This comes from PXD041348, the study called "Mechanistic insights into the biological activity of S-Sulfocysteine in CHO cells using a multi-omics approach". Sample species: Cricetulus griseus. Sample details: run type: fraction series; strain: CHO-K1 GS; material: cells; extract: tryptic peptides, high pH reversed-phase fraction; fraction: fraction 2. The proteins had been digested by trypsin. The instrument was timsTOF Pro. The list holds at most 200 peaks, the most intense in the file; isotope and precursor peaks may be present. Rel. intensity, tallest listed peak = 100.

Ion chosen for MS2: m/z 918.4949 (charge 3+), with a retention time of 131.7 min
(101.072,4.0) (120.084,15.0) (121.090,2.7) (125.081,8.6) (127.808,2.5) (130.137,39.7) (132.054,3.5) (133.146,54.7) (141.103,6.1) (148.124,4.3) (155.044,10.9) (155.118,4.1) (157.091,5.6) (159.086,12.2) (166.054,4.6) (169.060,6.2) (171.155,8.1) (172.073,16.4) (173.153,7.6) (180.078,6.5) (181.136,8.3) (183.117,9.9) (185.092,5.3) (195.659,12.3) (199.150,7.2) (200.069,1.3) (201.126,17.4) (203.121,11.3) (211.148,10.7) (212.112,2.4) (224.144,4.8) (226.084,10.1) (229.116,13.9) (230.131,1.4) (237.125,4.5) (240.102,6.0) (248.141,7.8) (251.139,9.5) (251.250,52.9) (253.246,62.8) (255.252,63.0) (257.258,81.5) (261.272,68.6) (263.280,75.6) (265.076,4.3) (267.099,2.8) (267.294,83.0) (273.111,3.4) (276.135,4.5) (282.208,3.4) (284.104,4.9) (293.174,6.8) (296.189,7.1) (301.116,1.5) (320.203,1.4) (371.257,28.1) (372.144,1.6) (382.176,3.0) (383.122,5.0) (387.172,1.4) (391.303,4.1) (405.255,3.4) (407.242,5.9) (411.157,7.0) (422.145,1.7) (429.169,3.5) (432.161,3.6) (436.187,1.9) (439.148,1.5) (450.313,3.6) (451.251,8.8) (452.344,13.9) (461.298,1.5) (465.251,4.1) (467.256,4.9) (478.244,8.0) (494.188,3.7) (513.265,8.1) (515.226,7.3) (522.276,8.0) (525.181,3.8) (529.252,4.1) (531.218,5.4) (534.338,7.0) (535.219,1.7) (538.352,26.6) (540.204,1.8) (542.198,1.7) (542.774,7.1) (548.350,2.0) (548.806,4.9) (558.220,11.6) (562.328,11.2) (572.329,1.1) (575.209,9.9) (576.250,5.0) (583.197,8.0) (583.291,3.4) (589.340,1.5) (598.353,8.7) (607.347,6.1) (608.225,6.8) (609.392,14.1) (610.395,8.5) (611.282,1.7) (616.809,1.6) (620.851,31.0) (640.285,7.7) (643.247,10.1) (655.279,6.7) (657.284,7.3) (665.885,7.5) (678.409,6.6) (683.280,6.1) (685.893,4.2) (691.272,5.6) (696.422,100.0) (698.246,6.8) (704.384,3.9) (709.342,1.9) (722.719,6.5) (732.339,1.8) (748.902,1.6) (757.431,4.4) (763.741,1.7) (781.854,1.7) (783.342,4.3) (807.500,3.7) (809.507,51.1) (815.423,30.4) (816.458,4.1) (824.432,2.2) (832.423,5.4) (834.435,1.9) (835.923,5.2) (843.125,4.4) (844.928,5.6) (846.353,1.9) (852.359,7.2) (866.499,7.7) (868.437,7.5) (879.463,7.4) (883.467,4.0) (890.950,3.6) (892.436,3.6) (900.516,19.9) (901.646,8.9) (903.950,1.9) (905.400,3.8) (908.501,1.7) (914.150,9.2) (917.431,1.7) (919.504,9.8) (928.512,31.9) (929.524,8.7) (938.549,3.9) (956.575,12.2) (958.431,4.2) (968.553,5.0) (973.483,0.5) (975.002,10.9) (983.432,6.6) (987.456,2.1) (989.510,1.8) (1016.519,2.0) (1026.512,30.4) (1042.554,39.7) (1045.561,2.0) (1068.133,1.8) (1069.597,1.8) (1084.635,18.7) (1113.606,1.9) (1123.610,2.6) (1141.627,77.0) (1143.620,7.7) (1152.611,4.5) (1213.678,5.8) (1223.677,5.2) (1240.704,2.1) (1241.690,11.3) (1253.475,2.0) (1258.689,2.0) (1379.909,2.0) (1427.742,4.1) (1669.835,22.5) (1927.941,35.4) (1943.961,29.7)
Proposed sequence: (tmtpro)-LGED(-h2o)NINVVEGNEQFISASK(tmtpro)
Reliability: 45%
Other contenders: (tmtpro)-LGE(-h2o)DNINVVEGNEQFISASK(tmtpro) (prob. 40%); something unlisted (prob. 15%)
Source protein: Serine protease 1 (PRSS1, P00760)
Residues: 73-92
Species: Bos taurus
Neutral mass: 2752.463 Da
Interpreted peaks, taking the likeliest candidate: y2 at 538.352 | y3 at 609.392 | y4 at 696.422 | y5 at 809.507 | y5(2+) at 405.255 | y6 at 956.575 | y7 at 1084.635 | y8 at 1213.678 | y8(2+) at 607.347 | b5 at 815.423 | b6 at 928.512 | b7 at 1042.554 | b8 at 1141.627 | b9 at 1240.704 | b13 at 1669.835 | y3-18(2+) at 296.189 | y4-18 at 678.409 | b8-18 at 1123.610 | b9-17 at 1223.677 | b15-17 at 1927.941 | a6 at 900.516 | int EGN at 301.116 | immonium Q at 101.072 | immonium F at 120.084 | tag reporter at 130.137 | tag reporter at 133.146 | y3+i at 610.395